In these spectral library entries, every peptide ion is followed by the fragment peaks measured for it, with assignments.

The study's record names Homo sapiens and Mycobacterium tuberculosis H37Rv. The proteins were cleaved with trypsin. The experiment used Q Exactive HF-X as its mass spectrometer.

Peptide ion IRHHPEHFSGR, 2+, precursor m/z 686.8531
110.072 (35%) [immonium H]
114.329 (10%)
125.789 (11%)
129.103 (60%)
130.087 (21%)
137.186 (13%)
147.113 (39%)
175.120 (38%) [y1+]
191.085 (15%)
195.821 (17%)
218.151 (53%)
253.167 (48%) [b2-NH3+]
269.614 (13%)
270.194 (36%) [b2+]
436.834 (16%)
444.246 (39%)
544.313 (31%) [b4+]
564.736 (15%)
578.740 (24%)
600.266 (16%)
603.301 (23%) [y5+]
623.266 (19%)
637.777 (23%)
642.324 (14%)
656.835 (20%)
664.801 (21%)
677.849 (30%) [prec-H2O++]
678.348 (100%) [prec-NH3++]
701.211 (13%)
764.914 (13%)
770.405 (21%) [b6+]
829.399 (86%) [y7+]
889.439 (15%)
912.360 (61%)
966.460 (19%) [y8+]
1030.755 (15%)
1103.519 (49%) [y9+]
1156.475 (19%)
Probability correct: 0.99

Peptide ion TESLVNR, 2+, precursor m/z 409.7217
100.764 (6%)
102.056 (7%) [immonium E]
103.247 (6%)
108.621 (5%)
108.736 (6%)
120.081 (8%)
129.102 (18%)
136.076 (13%)
137.784 (5%)
140.071 (15%)
168.066 (13%)
175.120 (14%) [y1+]
185.093 (12%)
197.013 (7%)
201.124 (10%) [int(SL)]
203.103 (65%) [a2+]
218.971 (6%)
229.987 (7%)
231.098 (27%) [b2+]
239.973 (8%)
272.136 (8%) [y2-NH3+]
289.162 (12%) [y2+]
291.188 (6%)
303.426 (7%)
304.114 (10%)
346.393 (6%)
388.230 (20%) [y3+]
427.179 (7%)
458.241 (6%)
501.314 (12%) [y4+]
553.299 (6%)
588.348 (100%) [y5+]
681.374 (7%)
717.390 (7%) [y6+]
Probability correct: 0.99

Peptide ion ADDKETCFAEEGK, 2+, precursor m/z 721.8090
102.055 (8%) [immonium E]
110.071 (6%)
115.087 (5%)
120.081 (7%) [immonium F]
129.102 (100%) [y1-H2O+]
130.086 (13%) [y1-NH3+]
136.076 (20%)
141.066 (5%)
147.113 (29%) [y1+]
159.076 (6%) [a2+]
175.119 (6%)
186.124 (10%) [y2-H2O+]
187.071 (11%) [b2+]
201.087 (7%) [int(AE)]
204.134 (49%) [y2+]
209.092 (5%)
218.150 (6%)
226.119 (22%)
232.140 (10%)
241.154 (7%)
244.129 (24%) [int(DK)]
249.159 (12%)
267.047 (4%)
295.041 (4%)
302.098 (6%) [b3+]
315.166 (18%) [y3-H2O+]
321.176 (6%)
323.135 (8%)
333.177 (21%) [y3+]
341.145 (6%)
347.167 (7%)
355.162 (4%) [int(DKE-H2O)]
357.250 (7%)
373.172 (7%) [int(DKE)]
394.171 (6%)
430.192 (8%) [b4+]
444.210 (4%) [y4-H2O+]
462.220 (14%) [y4+]
533.256 (13%) [y5+]
541.226 (13%) [b5-H2O+]
552.213 (4%)
559.235 (15%) [b5+]
562.752 (4%) [y10-NH3++]
571.265 (12%) [y10++]
619.771 (7%) [y11-H2O++]
628.776 (26%) [y11++]
660.284 (5%) [b6+]
680.325 (16%) [y6+]
686.290 (8%) [y12++]
712.801 (12%) [prec-H2O++]
745.283 (4%) [b7-H2O+]
763.292 (4%) [b7+]
783.335 (23%) [y7+]
818.434 (4%)
866.373 (4%) [y8-H2O+]
884.381 (57%) [y8+]
910.362 (5%) [b8+]
981.397 (5%) [b9+]
995.418 (13%) [y9-H2O+]
1013.424 (57%) [y9+]
1048.419 (4%)
1110.440 (7%) [b10+]
1141.517 (7%) [y10+]
1239.484 (6%) [b11+]
Probability correct: 0.99